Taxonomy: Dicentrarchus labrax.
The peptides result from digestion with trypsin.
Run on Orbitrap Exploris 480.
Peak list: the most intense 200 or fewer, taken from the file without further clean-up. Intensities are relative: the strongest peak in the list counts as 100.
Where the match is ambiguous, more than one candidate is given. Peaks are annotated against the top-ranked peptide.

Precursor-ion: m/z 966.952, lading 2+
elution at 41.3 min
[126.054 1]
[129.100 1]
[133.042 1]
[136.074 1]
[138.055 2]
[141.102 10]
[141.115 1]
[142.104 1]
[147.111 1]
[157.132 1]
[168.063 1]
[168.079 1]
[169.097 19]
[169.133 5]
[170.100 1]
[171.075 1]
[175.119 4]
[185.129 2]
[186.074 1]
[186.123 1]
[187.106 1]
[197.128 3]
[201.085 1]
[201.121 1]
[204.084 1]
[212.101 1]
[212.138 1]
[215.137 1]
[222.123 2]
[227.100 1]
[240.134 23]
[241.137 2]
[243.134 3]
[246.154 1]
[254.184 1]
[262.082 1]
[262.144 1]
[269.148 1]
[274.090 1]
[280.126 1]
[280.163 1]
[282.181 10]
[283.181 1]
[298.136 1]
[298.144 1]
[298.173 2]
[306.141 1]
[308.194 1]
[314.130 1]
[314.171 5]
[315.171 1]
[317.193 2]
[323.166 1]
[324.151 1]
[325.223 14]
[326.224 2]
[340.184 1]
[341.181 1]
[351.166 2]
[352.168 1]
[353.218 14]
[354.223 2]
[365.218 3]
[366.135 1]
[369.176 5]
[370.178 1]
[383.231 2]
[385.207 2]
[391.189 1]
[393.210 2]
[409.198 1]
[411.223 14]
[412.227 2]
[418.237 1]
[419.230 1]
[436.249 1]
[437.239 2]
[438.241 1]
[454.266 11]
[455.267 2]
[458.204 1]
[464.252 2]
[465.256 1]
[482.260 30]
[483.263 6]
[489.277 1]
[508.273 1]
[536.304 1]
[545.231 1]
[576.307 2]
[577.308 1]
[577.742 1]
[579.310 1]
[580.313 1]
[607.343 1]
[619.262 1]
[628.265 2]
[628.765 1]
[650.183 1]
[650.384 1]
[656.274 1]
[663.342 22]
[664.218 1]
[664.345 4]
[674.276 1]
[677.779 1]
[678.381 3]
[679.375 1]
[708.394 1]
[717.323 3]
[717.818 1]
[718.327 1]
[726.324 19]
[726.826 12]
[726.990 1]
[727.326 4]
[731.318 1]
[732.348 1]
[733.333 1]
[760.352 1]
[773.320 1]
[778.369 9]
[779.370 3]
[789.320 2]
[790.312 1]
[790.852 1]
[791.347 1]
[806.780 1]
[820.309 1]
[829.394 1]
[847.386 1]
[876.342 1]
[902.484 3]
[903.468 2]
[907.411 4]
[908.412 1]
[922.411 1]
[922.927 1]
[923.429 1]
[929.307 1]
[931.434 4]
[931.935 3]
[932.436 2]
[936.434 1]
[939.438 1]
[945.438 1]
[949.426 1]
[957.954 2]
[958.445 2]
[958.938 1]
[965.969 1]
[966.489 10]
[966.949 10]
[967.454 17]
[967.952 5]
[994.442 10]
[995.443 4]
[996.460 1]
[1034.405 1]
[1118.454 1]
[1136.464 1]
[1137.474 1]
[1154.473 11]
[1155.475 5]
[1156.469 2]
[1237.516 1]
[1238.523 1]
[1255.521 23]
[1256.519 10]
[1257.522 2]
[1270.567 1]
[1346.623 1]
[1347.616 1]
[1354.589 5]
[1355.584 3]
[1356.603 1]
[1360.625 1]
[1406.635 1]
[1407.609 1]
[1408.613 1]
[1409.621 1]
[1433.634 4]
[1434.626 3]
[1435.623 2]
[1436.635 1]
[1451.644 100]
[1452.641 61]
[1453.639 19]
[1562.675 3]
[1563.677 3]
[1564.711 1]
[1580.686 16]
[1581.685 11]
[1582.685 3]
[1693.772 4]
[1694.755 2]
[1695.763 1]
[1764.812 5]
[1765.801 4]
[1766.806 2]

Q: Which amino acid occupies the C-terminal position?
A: Arginine, written R.

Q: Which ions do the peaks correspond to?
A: {"133.042": "immonium C(cam)", "141.102": "a2+", "142.104": "a2+ iso1", "157.132": "internal AL-CO", "169.097": "b2+", "169.133": "internal PV-CO", "170.100": "b2+ iso1", "175.119": "y1+", "185.129": "internal AL", "197.128": "internal PV", "201.121": "internal VT", "212.138": "a3+", "215.137": "internal LE-CO", "222.123": "b3-H2O+", "227.100": "internal EP", "240.134": "b3+", "241.137": "b3+ iso1", "243.134": "internal LE", "246.154": "y2+", "280.163": "internal PVT-H2O", "282.181": "internal PAL", "298.173": "internal PVT", "314.171": "internal ALE", "315.171": "internal ALE iso1", "317.193": "y3+", "325.223": "a4+", "326.224": "a4+ iso1", "340.184": "internal LEP", "353.218": "b4+", "354.223": "b4+ iso1", "411.223": "internal PALE", "412.227": "internal PALE iso1", "418.237": "y4+", "454.266": "a5+", "455.267": "a5+ iso1", "458.204": "internal PVTC[+57.0215]", "464.252": "b5-H2O+", "465.256": "b5-H2O+ iso1", "482.260": "b5+", "483.263": "b5+ iso1", "489.277": "y5+", "508.273": "internal PALEP", "576.307": "y6+", "577.308": "y6+ iso1", "577.742": "y11++", "579.310": "b6+", "580.313": "b6+ iso1", "607.343": "internal PALEPV", "619.262": "y12-H2O++", "628.265": "y12++", "628.765": "y12++ iso1", "650.384": "a7+", "663.342": "y7+", "664.345": "y7+ iso1", "674.276": "internal PVTC[+57.0215]SE", "678.381": "b7+", "717.323": "y14-H2O++", "717.818": "y14-H2O++ iso1", "718.327": "y14-H2O++ iso2", "726.324": "y14++", "726.826": "y14++ iso1", "727.326": "y14++ iso2", "760.352": "y8-H2O+", "778.369": "y8+", "779.370": "y8+ iso1", "790.852": "y15++", "791.347": "y15++ iso1", "847.386": "y16++", "907.411": "y9+", "908.412": "y9+ iso1", "922.927": "y18-NH3++", "923.429": "y18-NH3++ iso1", "931.434": "y18++", "931.935": "y18++ iso1", "932.436": "y18++ iso2", "957.954": "precursor-H2O++", "966.949": "precursor++", "967.454": "precursor++ iso1", "967.952": "precursor++ iso2", "994.442": "y10+", "995.443": "y10+ iso1", "1136.464": "y11-H2O+", "1154.473": "y11+", "1155.475": "y11+ iso1", "1156.469": "y11+ iso2", "1237.516": "y12-H2O+", "1238.523": "y12-H2O+ iso1", "1255.521": "y12+", "1256.519": "y12+ iso1", "1257.522": "y12+ iso2", "1270.567": "b12+", "1354.589": "y13+", "1355.584": "y13+ iso1", "1433.634": "y14-H2O+", "1434.626": "y14-H2O+ iso1", "1435.623": "y14-H2O+ iso2", "1436.635": "y14-H2O+ iso3", "1451.644": "y14+", "1452.641": "y14+ iso1", "1453.639": "y14+ iso2", "1562.675": "y15-H2O+", "1563.677": "y15-H2O+ iso1", "1580.686": "y15+", "1581.685": "y15+ iso1", "1582.685": "y15+ iso2", "1693.772": "y16+", "1764.812": "y17+", "1765.801": "y17+ iso1", "1766.806": "y17+ iso2"}

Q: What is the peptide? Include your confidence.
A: APALEPVTC[+57.0215]SEDSSATAAR - very high, 99%